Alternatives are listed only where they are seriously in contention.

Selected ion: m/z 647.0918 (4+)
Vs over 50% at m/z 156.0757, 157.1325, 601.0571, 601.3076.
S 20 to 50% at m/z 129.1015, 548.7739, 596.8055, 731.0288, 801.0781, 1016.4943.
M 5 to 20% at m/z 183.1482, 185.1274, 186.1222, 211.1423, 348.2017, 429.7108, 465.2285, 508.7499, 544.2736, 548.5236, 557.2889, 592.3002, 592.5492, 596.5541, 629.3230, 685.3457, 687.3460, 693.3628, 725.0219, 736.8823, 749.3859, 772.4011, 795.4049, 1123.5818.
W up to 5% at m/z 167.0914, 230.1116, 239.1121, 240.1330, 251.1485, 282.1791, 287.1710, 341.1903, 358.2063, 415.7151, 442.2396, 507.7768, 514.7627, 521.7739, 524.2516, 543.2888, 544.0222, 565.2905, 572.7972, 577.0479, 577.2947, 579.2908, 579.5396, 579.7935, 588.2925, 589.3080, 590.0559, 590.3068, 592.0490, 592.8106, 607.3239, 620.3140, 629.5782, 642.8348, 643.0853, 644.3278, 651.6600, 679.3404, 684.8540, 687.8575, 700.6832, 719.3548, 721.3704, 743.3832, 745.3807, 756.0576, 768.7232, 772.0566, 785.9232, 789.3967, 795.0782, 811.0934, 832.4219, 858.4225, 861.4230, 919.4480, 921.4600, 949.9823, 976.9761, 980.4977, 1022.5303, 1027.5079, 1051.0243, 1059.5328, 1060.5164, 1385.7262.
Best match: ALPIHTSAGH(+57.02)AVTQKPSSTTTTGKH (0.65) or something else (0.35)
Measured neutral mass: 2584.338 Da
Annotation: y(1)+ (156.0757); y(3)+ (341.1903); y(4)+ (442.2396); y(5)+ (543.2888); y(6)+ (644.3278); y(7)+ (745.3807); y(8)+ (832.4219); y(9)+ (919.4480); y(10)+ (1016.4943); y(10)++ (508.7499); y(11)++ (572.7972); y(13)++ (687.3460); y(14)++ (736.8823); y(15)++ (772.4011); y(19)++ (976.9761); y(19)+++ (651.6600); y(20)++ (1027.5079); y(20)+++ (685.3457); y(21)+++ (731.0288); y(22)+++ (768.7232); y(23)+++ (801.0781); y(23)++++ (601.0571); y(24)++++ (629.3230); b(2)+ (185.1274); b(3)+ (282.1791); b(10)++ (521.7739); b(11)++ (557.2889); b(14)++ (721.3704); a(2)+ (157.1325); parent-NH3++++ (642.8348); int TGK (287.1710); int PIH (348.2017); int TQK (358.2063); y(23)++++ M+1 (601.3076); y(24)++++ M+1 (629.5782); parent-NH3++++ M+1 (643.0853)

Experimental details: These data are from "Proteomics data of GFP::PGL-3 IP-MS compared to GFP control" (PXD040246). The analysed material came from Caenorhabditis elegans. Digestion protease: trypsin. Measured on Orbitrap Exploris 480 (HCD).